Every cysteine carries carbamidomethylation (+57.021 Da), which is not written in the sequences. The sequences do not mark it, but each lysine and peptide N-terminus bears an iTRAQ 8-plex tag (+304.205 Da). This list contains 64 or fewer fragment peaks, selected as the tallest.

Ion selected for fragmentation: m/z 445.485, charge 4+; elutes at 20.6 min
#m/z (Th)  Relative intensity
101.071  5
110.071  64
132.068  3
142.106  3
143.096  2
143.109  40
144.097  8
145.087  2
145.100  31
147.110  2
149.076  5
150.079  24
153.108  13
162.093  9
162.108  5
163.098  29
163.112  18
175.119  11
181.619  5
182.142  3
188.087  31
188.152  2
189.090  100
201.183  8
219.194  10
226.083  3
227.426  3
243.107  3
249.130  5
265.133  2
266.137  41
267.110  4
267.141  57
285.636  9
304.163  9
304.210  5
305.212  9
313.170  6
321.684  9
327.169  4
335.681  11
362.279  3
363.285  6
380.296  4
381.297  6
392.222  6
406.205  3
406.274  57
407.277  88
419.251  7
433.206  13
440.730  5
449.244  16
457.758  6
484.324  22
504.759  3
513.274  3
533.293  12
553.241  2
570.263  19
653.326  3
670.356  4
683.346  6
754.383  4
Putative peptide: NNHLNQAIHEER, 99%
Mods: only the fixed ones
Matched intensity: 25%
Bond coverage: 11 of 11
Precursor neutral mass: 1777.911 Da
Order not shown by the fragments: none
Annotation:
y1 +R 175.119
y2 +E 304.163
y3 +E 433.206
y4 +H 570.263
y4^2+ 285.636
y5 +I 683.346
y6 +A 754.383
b1 +N 419.251
b2 +N 533.293
b3 +H 670.356
b3^2+ 335.681
b4^2+ +L 392.222
b5^2+ +N 449.244
b6^2+ +Q 513.274
y4-NH3 553.241
b3-NH3 653.326
b3-NH3^2+ 327.169
b5-NH3^2+ 440.730
b6-NH3^2+ 504.759
Imm-Q 101.071
Imm-H 110.071
intact tag 305.212

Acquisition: Species: Capra hircus. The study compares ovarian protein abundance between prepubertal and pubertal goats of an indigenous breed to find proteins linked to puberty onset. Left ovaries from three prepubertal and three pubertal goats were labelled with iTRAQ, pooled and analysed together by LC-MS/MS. Conditions of this sample: strain: Anhui white goat; material: ovary; itraq mix: prepubertal and pubertal ovaries. Digestion of the proteins employed trypsin. MS instrument: Q Exactive HF.